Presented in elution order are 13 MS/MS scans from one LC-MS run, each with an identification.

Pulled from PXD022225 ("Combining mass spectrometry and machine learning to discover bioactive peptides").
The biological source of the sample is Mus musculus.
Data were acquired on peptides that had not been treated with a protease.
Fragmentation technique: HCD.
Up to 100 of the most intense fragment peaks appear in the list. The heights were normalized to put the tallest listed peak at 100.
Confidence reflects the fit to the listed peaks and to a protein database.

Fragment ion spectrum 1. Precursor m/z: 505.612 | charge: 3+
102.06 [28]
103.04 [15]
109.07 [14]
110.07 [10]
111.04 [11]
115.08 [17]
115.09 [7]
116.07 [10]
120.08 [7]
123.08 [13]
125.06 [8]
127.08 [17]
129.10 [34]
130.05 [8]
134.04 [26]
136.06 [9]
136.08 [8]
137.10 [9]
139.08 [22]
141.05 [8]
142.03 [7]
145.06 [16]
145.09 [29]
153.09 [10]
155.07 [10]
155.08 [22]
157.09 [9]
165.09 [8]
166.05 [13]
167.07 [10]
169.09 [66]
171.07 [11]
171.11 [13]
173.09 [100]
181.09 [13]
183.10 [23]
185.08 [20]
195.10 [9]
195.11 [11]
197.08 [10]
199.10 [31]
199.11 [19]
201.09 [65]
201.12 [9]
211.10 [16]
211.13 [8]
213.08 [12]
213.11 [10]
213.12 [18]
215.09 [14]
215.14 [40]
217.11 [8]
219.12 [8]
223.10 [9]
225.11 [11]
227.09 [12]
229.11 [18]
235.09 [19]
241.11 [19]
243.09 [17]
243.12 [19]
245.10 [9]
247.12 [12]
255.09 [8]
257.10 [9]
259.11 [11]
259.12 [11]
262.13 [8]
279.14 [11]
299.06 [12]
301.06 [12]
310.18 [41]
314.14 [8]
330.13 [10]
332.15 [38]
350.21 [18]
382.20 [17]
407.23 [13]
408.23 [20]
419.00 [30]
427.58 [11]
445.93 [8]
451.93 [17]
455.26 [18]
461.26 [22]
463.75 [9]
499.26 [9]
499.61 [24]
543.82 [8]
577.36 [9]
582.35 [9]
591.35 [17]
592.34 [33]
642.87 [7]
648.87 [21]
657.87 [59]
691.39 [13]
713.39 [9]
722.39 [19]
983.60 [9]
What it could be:
1. AEEVKRLKTQPTD [almost certain]
Peak identities: immonium E (102.06), y1 (134.04), a2 (173.09), b2 (201.09), y2 (235.09), y3-H2O (314.14), b3 (330.13), y3 (332.15), internal KTQP (455.26), precursor-H2O 3+ (499.61), y9 2+ (543.82), b10 2+ (592.34), y11-H2O 2+ (648.87), y11 2+ (657.87), b12 2+ (691.39), b6 (713.39), y12 2+ (722.39)

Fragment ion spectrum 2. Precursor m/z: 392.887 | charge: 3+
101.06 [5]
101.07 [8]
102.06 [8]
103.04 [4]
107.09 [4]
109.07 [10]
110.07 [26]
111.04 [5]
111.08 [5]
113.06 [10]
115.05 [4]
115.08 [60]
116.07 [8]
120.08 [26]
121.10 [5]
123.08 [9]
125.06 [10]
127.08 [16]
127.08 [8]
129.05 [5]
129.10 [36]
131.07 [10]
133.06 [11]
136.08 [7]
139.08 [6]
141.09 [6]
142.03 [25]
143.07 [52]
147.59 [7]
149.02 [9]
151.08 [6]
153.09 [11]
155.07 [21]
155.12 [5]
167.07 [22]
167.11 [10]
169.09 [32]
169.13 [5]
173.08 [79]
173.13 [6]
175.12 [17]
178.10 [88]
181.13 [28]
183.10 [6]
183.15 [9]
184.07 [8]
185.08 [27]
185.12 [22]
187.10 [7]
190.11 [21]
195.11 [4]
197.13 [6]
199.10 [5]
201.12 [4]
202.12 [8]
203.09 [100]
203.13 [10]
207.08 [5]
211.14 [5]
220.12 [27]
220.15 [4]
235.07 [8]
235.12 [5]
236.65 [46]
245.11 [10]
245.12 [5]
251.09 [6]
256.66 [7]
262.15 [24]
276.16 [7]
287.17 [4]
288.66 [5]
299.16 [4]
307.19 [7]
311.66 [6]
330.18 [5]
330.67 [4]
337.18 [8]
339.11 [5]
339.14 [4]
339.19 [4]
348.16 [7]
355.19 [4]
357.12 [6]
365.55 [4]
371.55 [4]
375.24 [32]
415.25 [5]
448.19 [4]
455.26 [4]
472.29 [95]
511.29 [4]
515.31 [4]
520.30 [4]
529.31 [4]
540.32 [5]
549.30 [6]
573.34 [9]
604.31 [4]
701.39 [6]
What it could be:
1. M(+15.99)SLKQTPLSR [almost certain]
Peak identities: immonium Q (101.07), y1 (175.12), a2 (207.08), b2 (235.07), y4 2+ (236.65), y2-NH3 (245.12), y2 (262.15), y5 2+ (287.17), b3 (348.16), precursor-CH4SO 3+ (371.55), y3 (375.24), y7 2+ (415.25), y4-NH3 (455.26), y4 (472.29), y9 2+ (515.31), b5-CH4SO (540.32), y5 (573.34), b5 (604.31), y6 (701.39)

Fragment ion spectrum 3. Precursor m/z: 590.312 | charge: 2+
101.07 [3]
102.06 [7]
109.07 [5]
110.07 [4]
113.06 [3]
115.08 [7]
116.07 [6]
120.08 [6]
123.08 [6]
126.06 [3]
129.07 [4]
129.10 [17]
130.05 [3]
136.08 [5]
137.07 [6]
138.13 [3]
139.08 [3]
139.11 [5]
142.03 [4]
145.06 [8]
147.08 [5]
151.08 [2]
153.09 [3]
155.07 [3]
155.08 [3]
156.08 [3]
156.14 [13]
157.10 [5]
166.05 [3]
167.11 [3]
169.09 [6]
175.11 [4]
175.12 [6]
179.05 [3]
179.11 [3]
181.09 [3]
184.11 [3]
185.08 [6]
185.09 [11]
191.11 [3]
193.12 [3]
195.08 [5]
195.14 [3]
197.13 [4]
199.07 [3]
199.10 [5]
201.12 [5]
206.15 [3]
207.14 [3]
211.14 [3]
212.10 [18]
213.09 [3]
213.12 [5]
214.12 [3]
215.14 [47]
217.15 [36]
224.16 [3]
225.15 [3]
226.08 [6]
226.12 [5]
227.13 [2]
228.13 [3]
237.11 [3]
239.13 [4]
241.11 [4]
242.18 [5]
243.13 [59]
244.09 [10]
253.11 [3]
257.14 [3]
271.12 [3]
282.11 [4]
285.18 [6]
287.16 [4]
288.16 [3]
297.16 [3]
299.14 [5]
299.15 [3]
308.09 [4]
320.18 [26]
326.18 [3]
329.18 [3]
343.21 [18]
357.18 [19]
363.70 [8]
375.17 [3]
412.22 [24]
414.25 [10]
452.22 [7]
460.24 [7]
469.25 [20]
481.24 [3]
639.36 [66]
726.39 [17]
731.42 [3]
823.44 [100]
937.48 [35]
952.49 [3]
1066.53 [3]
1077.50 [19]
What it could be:
1. LENPSPQAPAR [almost certain]
Peak identities: immonium Q (101.07), immonium E (102.06), internal PS-CO (157.10), y1 (175.12), internal NP-CO (184.11), internal PS (185.09), internal NP (212.10), a2 (215.14), internal EN-H2O (226.08), internal PQ (226.12), b2 (243.13), internal EN (244.09), internal PQA (297.16), internal NPS (299.14), y6 2+ (320.18), y3-NH3 (326.18), a3 (329.18), y3 (343.21), b3 (357.18), y7 2+ (363.70), y8 2+ (412.22), y4 (414.25), y9-H2O 2+ (460.24), y9 2+ (469.25), internal PSPQA (481.24), y6 (639.36), y7 (726.39), y8 (823.44), y9 (937.48), y10 (1066.53)

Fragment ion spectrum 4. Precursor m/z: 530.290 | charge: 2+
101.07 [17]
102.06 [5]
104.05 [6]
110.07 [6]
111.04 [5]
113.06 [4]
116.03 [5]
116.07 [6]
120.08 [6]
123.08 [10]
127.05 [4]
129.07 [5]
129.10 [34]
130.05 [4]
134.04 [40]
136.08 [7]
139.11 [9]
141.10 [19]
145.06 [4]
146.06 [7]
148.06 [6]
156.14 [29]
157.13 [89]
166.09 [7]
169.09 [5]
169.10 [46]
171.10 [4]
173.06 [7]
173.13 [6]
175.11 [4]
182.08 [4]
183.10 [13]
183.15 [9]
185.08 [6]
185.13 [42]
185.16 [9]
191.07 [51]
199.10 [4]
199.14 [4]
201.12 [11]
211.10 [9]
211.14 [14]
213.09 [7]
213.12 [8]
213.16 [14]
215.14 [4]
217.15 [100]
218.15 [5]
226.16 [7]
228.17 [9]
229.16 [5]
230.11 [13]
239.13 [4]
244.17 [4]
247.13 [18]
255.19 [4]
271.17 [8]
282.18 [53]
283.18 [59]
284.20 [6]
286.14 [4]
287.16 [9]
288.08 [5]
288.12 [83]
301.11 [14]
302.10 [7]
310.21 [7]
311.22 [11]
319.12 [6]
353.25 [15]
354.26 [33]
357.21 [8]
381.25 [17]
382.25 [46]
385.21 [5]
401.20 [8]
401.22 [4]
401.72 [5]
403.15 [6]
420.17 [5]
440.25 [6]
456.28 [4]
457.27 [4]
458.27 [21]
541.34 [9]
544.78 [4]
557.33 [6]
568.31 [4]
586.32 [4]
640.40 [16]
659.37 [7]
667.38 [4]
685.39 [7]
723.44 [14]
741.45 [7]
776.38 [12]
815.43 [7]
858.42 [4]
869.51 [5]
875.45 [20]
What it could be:
1. AIVKEVTQGD [almost certain]
Peak identities: immonium Q (101.07), immonium E (102.06), y1-H2O (116.03), y1 (134.04), a2 (157.13), y2-H2O (173.06), b2 (185.13), y2 (191.07), b3 (284.20), y3-H2O (301.11), y3-NH3 (302.10), y3 (319.12), internal VKE (357.21), y4-NH3 (403.15), y4 (420.17), internal VKEV (456.28), b5 (541.34), b6 (640.40), b7-H2O (723.44), b7 (741.45), y7 (776.38), y8-NH3 (858.42), b8 (869.51), y8 (875.45)

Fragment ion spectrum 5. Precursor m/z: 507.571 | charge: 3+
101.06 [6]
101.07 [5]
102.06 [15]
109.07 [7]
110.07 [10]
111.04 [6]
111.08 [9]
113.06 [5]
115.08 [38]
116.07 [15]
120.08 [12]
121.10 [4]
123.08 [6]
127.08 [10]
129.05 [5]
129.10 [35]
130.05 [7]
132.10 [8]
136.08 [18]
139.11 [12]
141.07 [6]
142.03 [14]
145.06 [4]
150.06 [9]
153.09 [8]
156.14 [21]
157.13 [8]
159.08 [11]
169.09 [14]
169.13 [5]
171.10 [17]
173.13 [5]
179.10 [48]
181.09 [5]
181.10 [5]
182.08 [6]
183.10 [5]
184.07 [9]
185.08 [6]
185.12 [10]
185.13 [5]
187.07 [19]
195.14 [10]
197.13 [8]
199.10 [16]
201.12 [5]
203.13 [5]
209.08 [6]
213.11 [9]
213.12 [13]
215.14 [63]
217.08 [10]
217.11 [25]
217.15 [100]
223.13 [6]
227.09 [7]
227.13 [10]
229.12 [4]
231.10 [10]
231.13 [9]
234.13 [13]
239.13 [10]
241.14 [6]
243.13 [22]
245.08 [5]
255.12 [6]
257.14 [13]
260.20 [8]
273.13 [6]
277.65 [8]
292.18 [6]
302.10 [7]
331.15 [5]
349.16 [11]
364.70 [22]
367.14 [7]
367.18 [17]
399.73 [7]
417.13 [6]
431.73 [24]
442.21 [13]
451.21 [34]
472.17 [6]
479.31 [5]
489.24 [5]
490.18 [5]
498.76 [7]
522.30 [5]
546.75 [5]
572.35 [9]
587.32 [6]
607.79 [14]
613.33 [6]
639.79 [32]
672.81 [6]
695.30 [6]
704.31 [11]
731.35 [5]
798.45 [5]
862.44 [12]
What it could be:
1. LEGEDDPDRSM(+15.99)KL [almost certain]
Peak identities: immonium E (102.06), y1 (132.10), a2 (215.14), b2 (243.13), y2 (260.20), y7-CH4SO 2+ (399.73), y7 2+ (431.73), y8 2+ (489.24), y9 2+ (546.75), y11-CH4SO 2+ (607.79), y11 2+ (639.79), b12 2+ (695.30), y12 2+ (704.31), y7-CH4SO (798.45), y7 (862.44)

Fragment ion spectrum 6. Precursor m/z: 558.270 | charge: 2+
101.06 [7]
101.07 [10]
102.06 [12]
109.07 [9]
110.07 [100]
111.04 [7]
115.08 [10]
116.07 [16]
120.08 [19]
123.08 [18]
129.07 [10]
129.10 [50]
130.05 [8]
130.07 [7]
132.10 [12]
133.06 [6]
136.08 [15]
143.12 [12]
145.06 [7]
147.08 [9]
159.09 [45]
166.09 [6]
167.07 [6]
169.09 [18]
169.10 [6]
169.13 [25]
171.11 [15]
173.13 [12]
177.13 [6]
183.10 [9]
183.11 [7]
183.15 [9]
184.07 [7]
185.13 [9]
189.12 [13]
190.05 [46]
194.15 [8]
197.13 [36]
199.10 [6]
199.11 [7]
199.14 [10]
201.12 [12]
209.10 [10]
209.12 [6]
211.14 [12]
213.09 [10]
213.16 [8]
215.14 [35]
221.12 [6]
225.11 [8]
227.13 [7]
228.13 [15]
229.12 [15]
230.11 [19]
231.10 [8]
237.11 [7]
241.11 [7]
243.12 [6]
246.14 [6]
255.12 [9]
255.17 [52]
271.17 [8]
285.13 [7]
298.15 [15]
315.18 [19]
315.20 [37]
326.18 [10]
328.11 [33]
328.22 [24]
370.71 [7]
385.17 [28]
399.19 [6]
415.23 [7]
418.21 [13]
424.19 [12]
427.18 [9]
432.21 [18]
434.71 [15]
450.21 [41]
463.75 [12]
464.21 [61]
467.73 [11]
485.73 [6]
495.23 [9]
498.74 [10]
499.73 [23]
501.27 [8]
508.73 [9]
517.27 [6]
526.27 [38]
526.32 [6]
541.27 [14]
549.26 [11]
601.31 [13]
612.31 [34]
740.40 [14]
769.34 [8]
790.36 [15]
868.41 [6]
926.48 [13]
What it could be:
1. (+42.01)-M(+15.99)WKASAGHAV [almost certain]
Peak identities: immonium H (110.07), immonium W (159.09), y2-H2O (171.11), y2 (189.12), b1 (190.05), internal ASA (230.11), y3 (326.18), y8 2+ (370.71), y9 2+ (463.75), b8 2+ (464.21), b9 2+ (499.73), precursor-CH4SO 2+ (526.27), y6 (541.27), precursor-H2O 2+ (549.26), y7 (612.31), y8 (740.40), b7 (790.36), y9 (926.48)

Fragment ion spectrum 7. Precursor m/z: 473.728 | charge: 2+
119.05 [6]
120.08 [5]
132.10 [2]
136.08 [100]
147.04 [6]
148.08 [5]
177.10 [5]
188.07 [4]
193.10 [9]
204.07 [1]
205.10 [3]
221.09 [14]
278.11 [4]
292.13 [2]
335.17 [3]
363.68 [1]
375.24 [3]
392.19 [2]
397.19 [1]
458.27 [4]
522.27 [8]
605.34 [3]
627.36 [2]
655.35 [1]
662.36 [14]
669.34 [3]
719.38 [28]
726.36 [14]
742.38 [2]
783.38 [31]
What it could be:
1. YGGFM(+15.99)RSL [almost certain]
Peak identities: immonium F (120.08), y1 (132.10), immonium Y (136.08), internal GF-CO (177.10), a2 (193.10), internal GF (205.10), b2 (221.09), b3 (278.11), y5 2+ (335.17), y6 2+ (363.68), y3 (375.24), y7 2+ (392.19), y4-CH4SO (458.27), y4 (522.27), y5-CH4SO (605.34), y6-CH4SO (662.36), y5 (669.34), y7-CH4SO (719.38), y6 (726.36), y7 (783.38)

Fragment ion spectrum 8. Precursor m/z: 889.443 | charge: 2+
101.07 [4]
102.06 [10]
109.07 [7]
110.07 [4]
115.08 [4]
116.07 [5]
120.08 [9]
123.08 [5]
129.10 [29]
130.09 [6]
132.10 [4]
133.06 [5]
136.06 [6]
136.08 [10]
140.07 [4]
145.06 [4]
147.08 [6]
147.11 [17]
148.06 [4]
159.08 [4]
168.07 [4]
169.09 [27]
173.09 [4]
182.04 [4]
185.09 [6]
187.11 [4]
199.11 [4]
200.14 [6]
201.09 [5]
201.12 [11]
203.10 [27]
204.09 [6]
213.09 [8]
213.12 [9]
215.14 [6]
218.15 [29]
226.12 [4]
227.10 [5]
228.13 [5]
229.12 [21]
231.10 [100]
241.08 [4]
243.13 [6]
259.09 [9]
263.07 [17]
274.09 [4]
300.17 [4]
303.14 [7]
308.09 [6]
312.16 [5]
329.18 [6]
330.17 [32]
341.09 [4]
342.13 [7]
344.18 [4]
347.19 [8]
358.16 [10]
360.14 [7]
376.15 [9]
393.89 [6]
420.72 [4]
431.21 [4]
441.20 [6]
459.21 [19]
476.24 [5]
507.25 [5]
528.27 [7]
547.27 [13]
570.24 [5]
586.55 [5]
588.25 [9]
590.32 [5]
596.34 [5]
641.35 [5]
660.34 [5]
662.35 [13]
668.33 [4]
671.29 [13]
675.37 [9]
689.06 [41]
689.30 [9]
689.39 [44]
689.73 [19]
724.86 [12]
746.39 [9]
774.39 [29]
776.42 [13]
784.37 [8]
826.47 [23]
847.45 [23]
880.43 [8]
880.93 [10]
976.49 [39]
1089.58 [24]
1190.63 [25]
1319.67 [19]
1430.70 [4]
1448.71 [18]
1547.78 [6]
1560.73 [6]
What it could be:
1. TEVEETIEATKAEEAK [almost certain]
Peak identities: immonium E (102.06), y1-H2O (129.10), y1-NH3 (130.09), y1 (147.11), internal AT (173.09), y2-H2O (200.14), internal EA (201.09), y2-NH3 (201.12), a2 (203.10), b2-H2O (213.09), internal TI (215.14), y2 (218.15), internal EV (229.12), b2 (231.10), internal EE-H2O (241.08), internal IE (243.13), internal EE (259.09), b3-H2O (312.16), y3-H2O (329.18), b3 (330.17), internal EET-H2O (342.13), internal ETI (344.18), y3 (347.19), internal EVE (358.16), internal EET (360.14), a4 (431.21), b4-H2O (441.20), b4 (459.21), y4 (476.24), y5 (547.27), b5-H2O (570.24), b5 (588.25), y12 2+ (660.34), b6-H2O (671.29), y6 (675.37), b6 (689.30), y13 2+ (724.86), y14 2+ (774.39), y7 (776.42), b7-H2O (784.37), y8 (847.45), precursor-H2O 2+ (880.43), precursor-H2O 2+ isotope (880.93), y9 (976.49), y10 (1089.58), y11 (1190.63), y12 (1319.67), y13-H2O (1430.70), y13 (1448.71), y14 (1547.78), b14 (1560.73)

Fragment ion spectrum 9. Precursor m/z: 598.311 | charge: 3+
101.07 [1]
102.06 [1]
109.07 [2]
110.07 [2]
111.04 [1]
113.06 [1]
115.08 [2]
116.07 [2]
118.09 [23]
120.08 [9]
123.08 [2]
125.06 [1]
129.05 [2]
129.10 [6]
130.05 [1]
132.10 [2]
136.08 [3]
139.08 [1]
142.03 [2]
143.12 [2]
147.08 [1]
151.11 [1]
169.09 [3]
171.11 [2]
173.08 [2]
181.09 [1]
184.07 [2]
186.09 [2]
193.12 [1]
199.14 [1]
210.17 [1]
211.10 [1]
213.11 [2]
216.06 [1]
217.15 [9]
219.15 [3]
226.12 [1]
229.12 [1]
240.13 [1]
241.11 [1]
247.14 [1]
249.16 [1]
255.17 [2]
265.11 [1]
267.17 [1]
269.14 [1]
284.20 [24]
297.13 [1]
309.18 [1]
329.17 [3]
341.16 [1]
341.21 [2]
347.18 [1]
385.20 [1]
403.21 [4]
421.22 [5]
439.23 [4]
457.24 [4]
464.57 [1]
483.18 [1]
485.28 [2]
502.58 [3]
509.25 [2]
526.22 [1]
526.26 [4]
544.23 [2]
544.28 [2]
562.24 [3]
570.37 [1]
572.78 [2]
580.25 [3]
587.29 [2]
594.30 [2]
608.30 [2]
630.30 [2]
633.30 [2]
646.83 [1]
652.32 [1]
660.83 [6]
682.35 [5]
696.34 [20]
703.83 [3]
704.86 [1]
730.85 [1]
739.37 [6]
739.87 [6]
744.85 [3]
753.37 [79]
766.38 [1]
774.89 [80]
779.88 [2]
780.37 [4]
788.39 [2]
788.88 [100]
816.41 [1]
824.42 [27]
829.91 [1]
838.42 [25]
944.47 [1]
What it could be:
1. VFDRDNNRVGFANAVV [almost certain]
Peak identities: y1 (118.09), immonium F (120.08), internal AV-CO (143.12), internal AV (171.11), internal AN (186.09), y2-H2O (199.14), y2 (217.15), a2 (219.15), b2 (247.14), b8 2+ (509.25), b10 2+ (587.29), b5 (633.30), b11-NH3 2+ (652.32), b11 2+ (660.83), b12 2+ (696.34), b13-NH3 2+ (744.85), b13 2+ (753.37), b14-H2O 2+ (779.88), b14-NH3 2+ (780.37), b14 2+ (788.88), b15-NH3 2+ (829.91), b15 2+ (838.42)

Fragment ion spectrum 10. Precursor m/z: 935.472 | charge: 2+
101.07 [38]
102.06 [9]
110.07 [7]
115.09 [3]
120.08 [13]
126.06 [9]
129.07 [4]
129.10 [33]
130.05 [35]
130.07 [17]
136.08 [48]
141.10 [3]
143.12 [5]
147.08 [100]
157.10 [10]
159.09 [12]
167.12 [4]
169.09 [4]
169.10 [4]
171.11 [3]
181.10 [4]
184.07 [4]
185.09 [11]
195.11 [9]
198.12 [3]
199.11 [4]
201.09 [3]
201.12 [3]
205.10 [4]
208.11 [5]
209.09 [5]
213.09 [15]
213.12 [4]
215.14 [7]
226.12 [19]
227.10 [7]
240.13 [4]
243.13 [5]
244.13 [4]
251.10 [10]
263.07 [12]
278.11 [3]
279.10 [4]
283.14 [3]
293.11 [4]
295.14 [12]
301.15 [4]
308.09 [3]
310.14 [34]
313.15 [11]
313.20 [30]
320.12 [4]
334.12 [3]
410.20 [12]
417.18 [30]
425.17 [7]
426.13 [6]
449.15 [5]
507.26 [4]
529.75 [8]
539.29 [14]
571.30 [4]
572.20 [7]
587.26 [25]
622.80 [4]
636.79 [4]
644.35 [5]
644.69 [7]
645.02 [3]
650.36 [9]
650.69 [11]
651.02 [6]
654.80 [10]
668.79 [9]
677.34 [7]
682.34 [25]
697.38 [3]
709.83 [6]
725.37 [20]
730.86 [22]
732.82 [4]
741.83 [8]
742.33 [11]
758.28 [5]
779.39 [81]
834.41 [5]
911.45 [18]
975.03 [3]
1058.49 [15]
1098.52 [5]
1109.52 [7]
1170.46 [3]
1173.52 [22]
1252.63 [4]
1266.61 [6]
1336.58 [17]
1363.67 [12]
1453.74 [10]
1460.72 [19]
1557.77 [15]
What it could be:
1. SPQPPPPAPARDELPDW [highly likely]
Peak identities: immonium Q (101.07), immonium E (102.06), a2 (157.10), immonium W (159.09), b2 (185.09), y1 (205.10), internal APA (240.13), b3-H2O (295.14), b3 (313.15), y2 (320.12), b4 (410.20), y3 (417.18), b5 (507.26), y12 2+ (682.34), y13 2+ (730.86), y14 2+ (779.39), y15-H2O 2+ (834.41), y9 (1098.52), y11 (1266.61), y12 (1363.67), b14 (1453.74), y13 (1460.72), y14 (1557.77)

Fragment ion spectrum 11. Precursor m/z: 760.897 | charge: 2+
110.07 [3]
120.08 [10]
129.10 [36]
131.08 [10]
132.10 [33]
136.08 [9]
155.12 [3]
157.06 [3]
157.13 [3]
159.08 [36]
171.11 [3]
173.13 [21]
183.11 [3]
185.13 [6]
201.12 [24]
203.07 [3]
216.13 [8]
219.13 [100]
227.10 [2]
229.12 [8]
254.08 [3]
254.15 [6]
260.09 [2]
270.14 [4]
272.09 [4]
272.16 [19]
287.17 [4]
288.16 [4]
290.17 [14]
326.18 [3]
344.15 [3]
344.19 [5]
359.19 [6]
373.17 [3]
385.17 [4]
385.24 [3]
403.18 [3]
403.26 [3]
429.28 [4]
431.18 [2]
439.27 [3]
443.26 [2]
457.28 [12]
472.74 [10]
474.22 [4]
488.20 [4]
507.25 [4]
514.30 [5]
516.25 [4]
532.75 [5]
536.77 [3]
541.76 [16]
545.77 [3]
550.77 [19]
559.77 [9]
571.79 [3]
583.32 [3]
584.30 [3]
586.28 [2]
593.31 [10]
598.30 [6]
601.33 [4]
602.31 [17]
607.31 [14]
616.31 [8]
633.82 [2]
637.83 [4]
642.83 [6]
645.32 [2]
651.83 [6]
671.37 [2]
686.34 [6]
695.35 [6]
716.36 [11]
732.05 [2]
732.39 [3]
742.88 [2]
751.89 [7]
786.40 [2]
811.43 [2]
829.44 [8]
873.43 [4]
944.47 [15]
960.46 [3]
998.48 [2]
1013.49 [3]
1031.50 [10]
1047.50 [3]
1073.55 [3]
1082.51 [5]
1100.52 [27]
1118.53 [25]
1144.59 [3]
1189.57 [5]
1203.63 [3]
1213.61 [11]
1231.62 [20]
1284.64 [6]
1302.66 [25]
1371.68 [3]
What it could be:
1. ASKGLGSDLDSSLASL [almost certain]
Peak identities: a2 (131.08), y1 (132.10), internal LA-CO (157.13), b2 (159.08), internal GL (171.11), internal LA (185.13), y2-H2O (201.12), internal SD (203.07), internal SK (216.13), y2 (219.13), internal DL (229.12), internal GSD (260.09), b3-NH3 (270.14), y3-H2O (272.16), b3 (287.17), internal SSL (288.16), y3 (290.17), b4-H2O (326.18), internal DLD (344.15), b4 (344.19), internal SSLA (359.19), internal LGSD (373.17), y4-H2O (385.24), internal LDSS (403.18), y4 (403.26), a5 (429.28), internal SDLD (431.18), b5-H2O (439.27), b5 (457.28), b10 2+ (472.74), b11-H2O 2+ (507.25), b6 (514.30), b11 2+ (516.25), b12-H2O 2+ (550.77), b12 2+ (559.77), b7-H2O (583.32), b7-NH3 (584.30), b7 (601.33), b13-H2O 2+ (607.31), b13 2+ (616.31), b14-H2O 2+ (642.83), b14 2+ (651.83), b15-H2O 2+ (686.34), b15 2+ (695.35), b8 (716.36), precursor-H2O 2+ (751.89), b9-H2O (811.43), b9 (829.44), b10 (944.47), b11-H2O (1013.49), b11 (1031.50), b12-H2O (1100.52), b12 (1118.53), a13 (1203.63), b13-H2O (1213.61), b13 (1231.62), b14-H2O (1284.64), b14 (1302.66), b15-H2O (1371.68)

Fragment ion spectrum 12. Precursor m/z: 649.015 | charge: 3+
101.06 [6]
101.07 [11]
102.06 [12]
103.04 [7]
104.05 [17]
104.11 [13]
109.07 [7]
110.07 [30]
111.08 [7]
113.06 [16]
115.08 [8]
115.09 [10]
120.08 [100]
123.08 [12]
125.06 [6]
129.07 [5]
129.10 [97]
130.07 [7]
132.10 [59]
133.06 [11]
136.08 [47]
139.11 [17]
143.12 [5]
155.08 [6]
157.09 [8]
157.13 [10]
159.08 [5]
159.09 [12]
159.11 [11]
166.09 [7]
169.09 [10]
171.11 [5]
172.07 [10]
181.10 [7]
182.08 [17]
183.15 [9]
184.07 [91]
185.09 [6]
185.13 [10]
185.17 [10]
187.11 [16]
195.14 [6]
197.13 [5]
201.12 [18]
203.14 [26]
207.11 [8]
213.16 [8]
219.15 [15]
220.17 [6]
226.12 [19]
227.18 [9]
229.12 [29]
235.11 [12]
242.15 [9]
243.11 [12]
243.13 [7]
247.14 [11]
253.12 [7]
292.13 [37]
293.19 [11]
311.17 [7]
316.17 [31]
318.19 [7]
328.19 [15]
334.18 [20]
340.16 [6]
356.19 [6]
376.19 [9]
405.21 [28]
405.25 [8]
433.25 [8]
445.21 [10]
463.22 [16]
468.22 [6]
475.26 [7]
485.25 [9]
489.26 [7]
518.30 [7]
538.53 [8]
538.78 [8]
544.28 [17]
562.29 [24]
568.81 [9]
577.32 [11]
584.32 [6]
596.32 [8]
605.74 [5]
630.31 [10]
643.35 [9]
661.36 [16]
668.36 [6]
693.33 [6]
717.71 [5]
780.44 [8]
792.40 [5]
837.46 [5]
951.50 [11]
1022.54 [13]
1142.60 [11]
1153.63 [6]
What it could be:
1. VSFVEVMPQNQKAIGNAL [highly likely]
Peak identities: immonium Q (101.07), immonium E (102.06), immonium M (104.05), immonium F (120.08), y1 (132.10), a2 (159.11), y2-H2O (185.13), b2 (187.11), y2 (203.14), internal AIG (242.15), internal GNA (243.11), b3-H2O (316.17), internal VEV (328.19), b3 (334.18), internal PQN (340.16), y4-H2O (356.19), internal FVE (376.19), a4 (405.25), b4 (433.25), internal SFVE (463.22), internal PQNQ (468.22), internal FVEV (475.26), b5-H2O (544.28), b5 (562.29), y11-NH3 2+ (568.81), y11 2+ (577.32), internal PQNQK (596.32), b6 (661.36), b7 (792.40), y11 (1153.63)

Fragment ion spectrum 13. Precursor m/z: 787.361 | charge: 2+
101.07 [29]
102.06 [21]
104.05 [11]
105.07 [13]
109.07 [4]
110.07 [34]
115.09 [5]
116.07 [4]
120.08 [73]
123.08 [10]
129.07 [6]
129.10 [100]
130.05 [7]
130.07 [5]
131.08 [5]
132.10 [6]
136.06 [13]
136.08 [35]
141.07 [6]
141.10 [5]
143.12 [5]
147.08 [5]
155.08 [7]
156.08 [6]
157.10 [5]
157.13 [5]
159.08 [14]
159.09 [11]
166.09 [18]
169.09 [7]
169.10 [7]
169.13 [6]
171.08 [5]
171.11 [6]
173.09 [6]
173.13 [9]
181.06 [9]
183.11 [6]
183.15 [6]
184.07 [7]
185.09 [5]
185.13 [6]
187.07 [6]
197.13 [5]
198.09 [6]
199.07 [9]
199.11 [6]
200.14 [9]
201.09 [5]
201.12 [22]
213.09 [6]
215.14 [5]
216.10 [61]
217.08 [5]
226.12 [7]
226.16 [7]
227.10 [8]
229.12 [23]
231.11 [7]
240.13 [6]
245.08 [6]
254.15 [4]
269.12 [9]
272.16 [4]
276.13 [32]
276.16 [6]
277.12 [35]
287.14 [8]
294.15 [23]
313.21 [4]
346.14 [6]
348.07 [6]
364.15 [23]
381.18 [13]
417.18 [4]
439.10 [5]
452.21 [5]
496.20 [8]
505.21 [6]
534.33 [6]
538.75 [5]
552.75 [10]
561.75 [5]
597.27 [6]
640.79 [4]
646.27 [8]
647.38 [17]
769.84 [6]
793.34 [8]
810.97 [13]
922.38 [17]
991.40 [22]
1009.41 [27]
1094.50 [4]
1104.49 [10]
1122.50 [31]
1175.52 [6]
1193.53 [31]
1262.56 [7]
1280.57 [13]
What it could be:
1. KSGEEDFESLASQF [almost certain]
Peak identities: immonium Q (101.07), immonium E (102.06), immonium F (120.08), y1 (166.09), b2-NH3 (199.11), internal SLA-H2O (254.15), internal ASQ-H2O (269.12), internal SLA (272.16), y2-H2O (276.13), y2-NH3 (277.12), internal ASQ (287.14), y2 (294.15), y3-NH3 (364.15), y3 (381.18), y4 (452.21), b9-H2O 2+ (496.20), b9 2+ (505.21), b10-H2O 2+ (552.75), b10 2+ (561.75), b11 2+ (597.27), b12 2+ (640.79), b6 (646.27), b7 (793.34), b8 (922.38), b9-H2O (991.40), b9 (1009.41), a10 (1094.50), b10-H2O (1104.49), b10 (1122.50), b11-H2O (1175.52), b11 (1193.53), b12-H2O (1262.56), b12 (1280.57)